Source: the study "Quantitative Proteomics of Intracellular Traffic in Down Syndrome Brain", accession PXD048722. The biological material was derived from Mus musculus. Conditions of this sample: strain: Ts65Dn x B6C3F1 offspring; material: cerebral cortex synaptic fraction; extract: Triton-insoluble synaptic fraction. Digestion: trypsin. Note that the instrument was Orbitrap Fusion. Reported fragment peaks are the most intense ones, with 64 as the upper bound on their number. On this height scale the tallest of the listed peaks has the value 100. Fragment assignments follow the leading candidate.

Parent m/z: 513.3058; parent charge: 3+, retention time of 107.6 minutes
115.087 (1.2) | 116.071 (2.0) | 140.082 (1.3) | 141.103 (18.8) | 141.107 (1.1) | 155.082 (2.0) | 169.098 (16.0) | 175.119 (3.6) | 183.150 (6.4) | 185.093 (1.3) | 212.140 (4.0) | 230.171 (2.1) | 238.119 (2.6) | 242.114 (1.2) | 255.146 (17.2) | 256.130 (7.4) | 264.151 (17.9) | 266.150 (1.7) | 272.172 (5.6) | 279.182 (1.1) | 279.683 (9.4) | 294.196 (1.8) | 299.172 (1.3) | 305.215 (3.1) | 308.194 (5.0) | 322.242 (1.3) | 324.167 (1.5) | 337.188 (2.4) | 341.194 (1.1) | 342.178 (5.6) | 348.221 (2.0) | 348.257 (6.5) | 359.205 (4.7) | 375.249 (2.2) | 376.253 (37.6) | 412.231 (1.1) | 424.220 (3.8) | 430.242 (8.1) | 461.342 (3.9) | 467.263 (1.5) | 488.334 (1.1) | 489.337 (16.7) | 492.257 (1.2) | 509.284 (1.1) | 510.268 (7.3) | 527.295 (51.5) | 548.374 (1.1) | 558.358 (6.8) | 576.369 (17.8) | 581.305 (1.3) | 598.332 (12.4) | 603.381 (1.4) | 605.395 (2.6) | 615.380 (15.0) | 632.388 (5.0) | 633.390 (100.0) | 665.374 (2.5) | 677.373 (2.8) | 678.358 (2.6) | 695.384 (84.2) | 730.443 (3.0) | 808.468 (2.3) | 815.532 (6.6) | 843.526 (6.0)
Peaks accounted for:
int(PA-CO)	141.10
int(GP)	155.08
int(PA)	169.10
y1	175.12
int(SP)	185.09
int(PAS-H2O)	238.12
int(SGP)	242.11
y2-NH3	255.15
int(PAS)	256.13
y5^2+	264.15
int(PAP)	266.15
y2	272.17
whole tag	305.22
int(PAPA)	337.19
y3-H2O	341.19
y3-NH3	342.18
a1	348.26
y3	359.21
b1	376.25
y4-H2O	412.23
int(PAPAS)	424.22
y4	430.24
a2	461.34
b2	489.34
y5-H2O	509.28
y5-NH3	510.27
y5	527.30
a3	548.37
b3-H2O	558.36
b3	576.37
y6-NH3	581.31
y6	598.33
a4	605.40
b4-H2O	615.38
b4	633.39
y7-H2O	677.37
y7-NH3	678.36
y7	695.38
b5	730.44
y8	808.47
a6	815.53
b6	843.53
Candidate peptides:
* (tmtpro)-AISGPLPAPASPR [0.99]
Error: +0.5 ppm
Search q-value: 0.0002
Source protein: WAS/WASL-interacting protein family member 3 (Wipf3, P0C7L0)
Location: 151-163
Organism: Mus musculus
Neutral mass: 1536.896 Da